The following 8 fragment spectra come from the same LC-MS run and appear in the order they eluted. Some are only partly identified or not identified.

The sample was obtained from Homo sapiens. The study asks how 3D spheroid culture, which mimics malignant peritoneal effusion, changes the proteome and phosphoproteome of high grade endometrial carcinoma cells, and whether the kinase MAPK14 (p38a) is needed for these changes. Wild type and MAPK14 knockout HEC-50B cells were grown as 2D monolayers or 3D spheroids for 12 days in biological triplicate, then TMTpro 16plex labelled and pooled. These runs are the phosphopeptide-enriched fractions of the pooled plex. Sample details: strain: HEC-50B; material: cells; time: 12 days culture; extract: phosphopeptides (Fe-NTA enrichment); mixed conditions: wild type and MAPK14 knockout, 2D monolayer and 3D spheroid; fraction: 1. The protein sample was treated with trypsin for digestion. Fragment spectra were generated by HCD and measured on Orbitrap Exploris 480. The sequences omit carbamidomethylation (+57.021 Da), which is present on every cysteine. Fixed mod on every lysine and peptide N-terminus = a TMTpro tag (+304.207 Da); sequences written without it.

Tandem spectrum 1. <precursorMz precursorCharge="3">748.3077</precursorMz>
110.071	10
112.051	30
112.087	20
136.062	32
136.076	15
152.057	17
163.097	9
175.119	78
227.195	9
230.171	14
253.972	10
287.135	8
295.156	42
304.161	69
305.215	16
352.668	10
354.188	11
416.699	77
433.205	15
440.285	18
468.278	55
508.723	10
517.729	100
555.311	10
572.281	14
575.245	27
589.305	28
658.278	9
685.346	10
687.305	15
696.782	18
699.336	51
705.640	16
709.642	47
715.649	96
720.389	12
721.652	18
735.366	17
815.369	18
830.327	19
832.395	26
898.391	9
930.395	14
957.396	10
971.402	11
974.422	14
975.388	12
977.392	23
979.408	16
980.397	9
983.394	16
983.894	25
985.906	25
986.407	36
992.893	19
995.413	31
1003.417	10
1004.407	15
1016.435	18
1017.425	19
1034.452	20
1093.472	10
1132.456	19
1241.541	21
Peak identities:
m/z 175.119: y1 +R
m/z 304.161: y2 +E
m/z 433.205: y3 +E
m/z 589.305: y4 +R
m/z 295.156: y4++
m/z 352.668: y5++ +D
m/z 832.395: y6 +Q
m/z 416.699: y6++
m/z 1034.452: y8 +SD
m/z 517.729: y8++
m/z 575.245: y9++ +D
m/z 696.782: y11++ +NE
m/z 468.278: b1 +Y
m/z 555.311: b2 +S
m/z 287.135: y2-NH3
m/z 572.281: y4-NH3
m/z 687.305: y5-NH3
m/z 815.369: y6-NH3
m/z 930.395: y7-NH3
m/z 1016.435: y8-H2O
m/z 1017.425: y8-NH3
m/z 508.723: y8-H2O++
m/z 1132.456: y9-NH3
m/z 985.906: b14-H3PO4++
m/z 440.285: a1
m/z 715.649: p-H3PO4+++
m/z 112.087: immonium R-NH3
m/z 136.076: immonium Y
m/z 305.215: cleaved tag
m/z 986.407: b14-H3PO4++ isotope
Top candidate: YSS[+79.9663]ENEDSDQDREER, probability 95%
Elemental formula: C79[13C]7H133N24[15N]2O42P; Share of listed intensity explained: 61%; Specificity: one end was not made by the enzyme

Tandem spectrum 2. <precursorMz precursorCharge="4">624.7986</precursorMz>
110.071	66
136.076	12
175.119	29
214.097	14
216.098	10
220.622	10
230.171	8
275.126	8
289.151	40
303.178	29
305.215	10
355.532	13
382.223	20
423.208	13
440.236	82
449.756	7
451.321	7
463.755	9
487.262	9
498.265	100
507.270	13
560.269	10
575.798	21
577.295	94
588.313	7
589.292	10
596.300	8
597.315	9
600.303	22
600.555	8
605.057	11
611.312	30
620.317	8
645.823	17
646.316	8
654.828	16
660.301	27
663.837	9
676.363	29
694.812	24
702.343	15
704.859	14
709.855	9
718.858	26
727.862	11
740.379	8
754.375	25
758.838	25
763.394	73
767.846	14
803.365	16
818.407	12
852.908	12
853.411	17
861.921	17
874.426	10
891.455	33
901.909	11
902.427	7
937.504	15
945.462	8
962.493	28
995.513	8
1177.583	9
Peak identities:
m/z 175.119: y1 +R
m/z 303.178: y2 +Q
m/z 440.236: y3 +H
m/z 220.622: y3++
m/z 577.295: y4 +H
m/z 289.151: y4++
m/z 676.363: y5 +V
m/z 763.394: y6 +S
m/z 891.455: y7 +Q
m/z 962.493: y8 +A
m/z 1177.583: y10 +SQ
m/z 589.292: y10++
m/z 702.343: y12++ +PE
m/z 382.223: b4++
m/z 463.755: b5++ +Y
m/z 660.301: b8++ +S[+79.9663]PE
m/z 767.846: b10++ +SQ
m/z 803.365: b11++ +A
m/z 423.208: y3-NH3
m/z 560.269: y4-NH3
m/z 874.426: y7-NH3
m/z 945.462: y8-NH3
m/z 498.265: b6-H3PO4++
m/z 611.312: b8-H3PO4++
m/z 654.828: b9-H3PO4++
m/z 694.812: b9-H2O++
m/z 718.858: b10-H3PO4++
m/z 758.838: b10-H2O++
m/z 754.375: b11-H3PO4++
m/z 818.407: b12-H3PO4++
m/z 861.921: b13-H3PO4++
m/z 901.909: b13-H2O++
m/z 600.303: p-H3PO4++++
m/z 216.098: SQ internal
m/z 275.126: HH internal
m/z 110.071: immonium H
m/z 136.076: immonium Y
m/z 305.215: cleaved tag
m/z 600.555: p-H3PO4++++ isotope
Top candidate: TSNRYS[+79.9663]PESQAQSVHHQR, probability 98%
Elemental formula: C94[13C]7H160N33[15N]2O37P; Share of listed intensity explained: 79%

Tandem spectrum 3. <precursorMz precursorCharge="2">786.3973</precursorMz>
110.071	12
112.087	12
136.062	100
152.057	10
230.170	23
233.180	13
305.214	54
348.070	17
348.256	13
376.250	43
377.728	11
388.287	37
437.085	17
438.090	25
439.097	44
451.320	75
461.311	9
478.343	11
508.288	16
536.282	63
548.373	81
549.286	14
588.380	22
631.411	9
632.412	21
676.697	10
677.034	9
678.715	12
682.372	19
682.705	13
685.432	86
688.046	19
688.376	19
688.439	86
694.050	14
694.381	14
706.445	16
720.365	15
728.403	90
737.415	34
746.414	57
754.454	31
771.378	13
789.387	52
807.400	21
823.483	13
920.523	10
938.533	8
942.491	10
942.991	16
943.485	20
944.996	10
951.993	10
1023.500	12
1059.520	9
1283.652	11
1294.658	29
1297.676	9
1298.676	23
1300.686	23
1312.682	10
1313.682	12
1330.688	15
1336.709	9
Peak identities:
m/z 451.320: y1 +K
m/z 588.380: y2 +H
m/z 685.432: y3 +P
m/z 376.250: b1 +A
m/z 536.282: b2 +C
m/z 720.365: b4 +PS
m/z 754.454: y4-H3PO4
m/z 377.728: y4-H3PO4++
m/z 938.533: y6-H3PO4
m/z 789.387: b5-H3PO4
m/z 1023.500: b7-H3PO4
m/z 348.256: a1
m/z 508.288: a2
m/z 737.415: p-H3PO4++
m/z 110.071: immonium H
m/z 305.214: cleaved tag
Top candidate: ACPSS[+79.9663]PHK, probability 99%
Elemental formula: C52[13C]14H109N14[15N]4O21PS; Share of listed intensity explained: 33%; Specificity: one end was not made by the enzyme

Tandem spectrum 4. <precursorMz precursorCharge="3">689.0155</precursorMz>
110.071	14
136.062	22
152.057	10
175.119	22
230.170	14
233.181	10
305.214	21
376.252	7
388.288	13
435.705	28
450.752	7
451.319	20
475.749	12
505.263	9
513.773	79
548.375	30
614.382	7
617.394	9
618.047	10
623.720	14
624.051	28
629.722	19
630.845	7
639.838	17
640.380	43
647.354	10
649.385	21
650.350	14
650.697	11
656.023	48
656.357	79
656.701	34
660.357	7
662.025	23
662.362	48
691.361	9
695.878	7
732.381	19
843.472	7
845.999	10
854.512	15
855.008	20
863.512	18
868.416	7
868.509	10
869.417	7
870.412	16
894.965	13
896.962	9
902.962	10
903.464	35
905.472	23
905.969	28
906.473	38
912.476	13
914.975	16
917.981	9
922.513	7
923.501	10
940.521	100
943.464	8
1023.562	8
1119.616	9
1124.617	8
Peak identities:
m/z 175.119: y1 +R
m/z 647.354: y6
m/z 843.472: y8 +PV
m/z 940.521: y9 +P
m/z 922.513: y9-H2O
m/z 923.501: y9-NH3
m/z 1023.562: y10-H3PO4
m/z 662.362: y13-H3PO4++
m/z 513.773: b7-H3PO4++
m/z 660.357: b10-H3PO4++
m/z 695.878: b11-H3PO4++
m/z 656.023: p-H3PO4+++
m/z 110.071: immonium H
m/z 305.214: cleaved tag
m/z 656.357: p-H3PO4+++ isotope
Top candidate: NHSGSRT[+79.9663]PPVALNSSR with an M+1 precursor, probability 85%
Elemental formula: C76[13C]7H140N27[15N]2O30P; Share of listed intensity explained: 37%

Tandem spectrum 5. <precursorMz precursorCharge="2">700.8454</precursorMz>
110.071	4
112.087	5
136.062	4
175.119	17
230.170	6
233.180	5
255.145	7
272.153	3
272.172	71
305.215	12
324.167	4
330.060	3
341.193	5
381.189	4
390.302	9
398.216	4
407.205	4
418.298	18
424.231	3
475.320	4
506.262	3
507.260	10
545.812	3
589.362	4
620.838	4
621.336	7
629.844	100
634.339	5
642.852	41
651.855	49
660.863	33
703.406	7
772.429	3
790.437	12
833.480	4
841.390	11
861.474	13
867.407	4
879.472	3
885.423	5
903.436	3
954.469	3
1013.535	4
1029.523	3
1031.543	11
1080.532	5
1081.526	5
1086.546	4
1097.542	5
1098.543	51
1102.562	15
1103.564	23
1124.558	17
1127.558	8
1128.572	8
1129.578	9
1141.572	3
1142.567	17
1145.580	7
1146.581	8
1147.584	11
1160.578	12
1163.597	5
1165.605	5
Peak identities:
m/z 175.119: y1 +R
m/z 272.172: y2 +P
m/z 418.298: b1 +I
m/z 475.320: b2 +G
m/z 589.362: b3 +N
m/z 703.406: b4 +N
m/z 790.437: b5 +S
m/z 861.474: b6 +A
m/z 255.145: y2-NH3
m/z 341.193: y3-H3PO4
m/z 885.423: y9-H3PO4
m/z 772.429: b5-H2O
m/z 1031.543: b8-H3PO4
m/z 390.302: a1
m/z 833.480: a6
m/z 651.855: p-H3PO4++
m/z 112.087: immonium R-NH3
m/z 305.215: cleaved tag
Top candidate: IGNNSATS[+79.9663]PR, probability 99%
Elemental formula: C48[13C]7H95N16[15N]2O22P; Share of listed intensity explained: 34%; Specificity: one end was not made by the enzyme

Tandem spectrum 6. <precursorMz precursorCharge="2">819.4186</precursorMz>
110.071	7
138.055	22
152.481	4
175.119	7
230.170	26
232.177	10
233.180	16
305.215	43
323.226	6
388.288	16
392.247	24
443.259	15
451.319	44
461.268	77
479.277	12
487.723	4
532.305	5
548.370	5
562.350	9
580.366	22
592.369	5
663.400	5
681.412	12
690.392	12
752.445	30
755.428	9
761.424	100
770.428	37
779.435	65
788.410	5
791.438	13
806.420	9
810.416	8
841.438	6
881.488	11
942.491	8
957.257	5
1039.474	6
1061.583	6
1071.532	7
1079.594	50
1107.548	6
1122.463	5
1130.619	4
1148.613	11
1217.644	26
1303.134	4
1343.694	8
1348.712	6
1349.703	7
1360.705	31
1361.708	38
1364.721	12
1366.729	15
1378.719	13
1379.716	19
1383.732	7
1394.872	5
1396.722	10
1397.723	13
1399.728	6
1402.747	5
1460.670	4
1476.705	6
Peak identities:
m/z 451.319: y1 +K
m/z 580.366: y2 +E
m/z 681.412: y3 +T
m/z 752.445: y4 +A
m/z 881.488: y5 +E
m/z 1079.594: y7 +PT
m/z 392.247: b1 +S
m/z 562.350: y2-H2O
m/z 663.400: y3-H2O
m/z 1061.583: y7-H2O
m/z 1148.613: y8-H3PO4
m/z 461.268: b2-H3PO4
m/z 788.410: b5-H3PO4
m/z 770.428: p-H3PO4++
m/z 810.416: p-H2O++
m/z 305.215: cleaved tag
Top candidate: SS[+79.9663]PTEATEK, probability 95%
Elemental formula: C54[13C]14H115N12[15N]4O27P; Share of listed intensity explained: 38%; Specificity: one end was not made by the enzyme

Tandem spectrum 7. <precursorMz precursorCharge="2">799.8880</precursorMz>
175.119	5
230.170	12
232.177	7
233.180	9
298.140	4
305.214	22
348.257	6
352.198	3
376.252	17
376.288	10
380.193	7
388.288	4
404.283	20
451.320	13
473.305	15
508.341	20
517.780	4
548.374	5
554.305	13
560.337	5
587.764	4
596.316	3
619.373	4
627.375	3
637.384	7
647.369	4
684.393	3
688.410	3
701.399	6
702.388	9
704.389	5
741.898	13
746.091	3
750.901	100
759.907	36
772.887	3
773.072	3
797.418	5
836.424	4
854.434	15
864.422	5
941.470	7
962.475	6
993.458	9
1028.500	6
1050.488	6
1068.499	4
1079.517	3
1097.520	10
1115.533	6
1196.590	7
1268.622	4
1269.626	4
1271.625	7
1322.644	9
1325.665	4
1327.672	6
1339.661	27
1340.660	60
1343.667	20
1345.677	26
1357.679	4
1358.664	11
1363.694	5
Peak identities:
m/z 451.320: y1 +K
m/z 508.341: y2 +G
m/z 637.384: y3 +E
m/z 797.418: y4 +C
m/z 854.434: y5 +G
m/z 941.470: y6 +S
m/z 1028.500: y7 +S
m/z 404.283: b1 +V
m/z 619.373: y3-H2O
m/z 836.424: y5-H2O
m/z 1097.520: y8-H3PO4
m/z 473.305: b2-H3PO4
m/z 560.337: b3-H3PO4
m/z 647.369: b4-H3PO4
m/z 704.389: b5-H3PO4
m/z 864.422: b6-H3PO4
m/z 993.458: b7-H3PO4
m/z 1050.488: b8-H3PO4
m/z 376.288: a1
m/z 750.901: p-H3PO4++
m/z 305.214: cleaved tag
Top candidate: VS[+79.9663]SSGCEGK, probability 98%
Elemental formula: C50[13C]14H110N13[15N]4O25PS; Share of listed intensity explained: 42%; Specificity: one end was not made by the enzyme

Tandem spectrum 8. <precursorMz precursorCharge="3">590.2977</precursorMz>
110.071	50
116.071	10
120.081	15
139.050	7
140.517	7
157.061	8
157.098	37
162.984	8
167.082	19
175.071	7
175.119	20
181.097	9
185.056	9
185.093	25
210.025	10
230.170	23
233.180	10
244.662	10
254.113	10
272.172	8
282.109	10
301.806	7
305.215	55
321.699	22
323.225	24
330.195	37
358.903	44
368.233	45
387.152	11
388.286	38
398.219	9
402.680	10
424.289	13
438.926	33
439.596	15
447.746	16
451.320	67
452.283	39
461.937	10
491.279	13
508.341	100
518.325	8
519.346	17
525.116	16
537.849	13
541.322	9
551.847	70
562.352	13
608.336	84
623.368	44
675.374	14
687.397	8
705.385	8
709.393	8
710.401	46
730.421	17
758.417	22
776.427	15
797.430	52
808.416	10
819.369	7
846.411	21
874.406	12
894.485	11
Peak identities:
m/z 451.320: y1 +K
m/z 508.341: y2 +G
m/z 623.368: y3 +D
m/z 710.401: y4 +S
m/z 797.430: y5 +S
m/z 894.485: y6 +P
m/z 447.746: y6++
m/z 452.283: b1 +F
m/z 874.406: b5
m/z 608.336: b3-H3PO4
m/z 705.385: b4-H3PO4
m/z 776.427: b5-H3PO4
m/z 424.289: a1
m/z 846.411: a5
m/z 387.152: PSSD internal
m/z 120.081: immonium F
m/z 305.215: cleaved tag
Top candidate: FSS[+79.9663]PAPSSDGK with an M+1 precursor, probability 80% / FS[+79.9663]SPAPSSDGK with an M+1 precursor, probability 15%
These differ only in where the modification sits.